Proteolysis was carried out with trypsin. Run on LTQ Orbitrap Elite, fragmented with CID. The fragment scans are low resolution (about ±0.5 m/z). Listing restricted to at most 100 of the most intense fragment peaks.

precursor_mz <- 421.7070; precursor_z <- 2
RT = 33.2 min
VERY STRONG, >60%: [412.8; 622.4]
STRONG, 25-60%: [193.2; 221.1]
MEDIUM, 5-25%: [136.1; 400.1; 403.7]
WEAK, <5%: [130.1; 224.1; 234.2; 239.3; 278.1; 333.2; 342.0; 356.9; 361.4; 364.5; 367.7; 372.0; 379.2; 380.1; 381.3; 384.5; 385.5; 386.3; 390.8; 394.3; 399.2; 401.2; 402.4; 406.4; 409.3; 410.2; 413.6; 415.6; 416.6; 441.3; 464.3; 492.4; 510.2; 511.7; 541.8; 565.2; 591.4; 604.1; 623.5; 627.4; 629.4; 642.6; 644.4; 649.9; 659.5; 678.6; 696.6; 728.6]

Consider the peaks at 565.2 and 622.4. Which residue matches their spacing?
Observed difference: 57.2. Matching residue: glycine (G). Residue mass: 57.0.

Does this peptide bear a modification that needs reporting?
No, none.

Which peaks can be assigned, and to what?
  234.2 y_2 +SK
  333.2 y_3 +V
  464.3 y_4 +M
  565.2 y_5 +T
  622.4 y_6 +G
  221.1 b_2 +GY
  278.1 b_3 +G
  379.2 b_4 +T
  193.2 a_2
  412.8 precursor-18^2+
  136.1 Y immonium
  623.5 y_6 iso1

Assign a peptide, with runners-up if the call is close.
GYGTMVSK - confident, 99%

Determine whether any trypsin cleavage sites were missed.
None.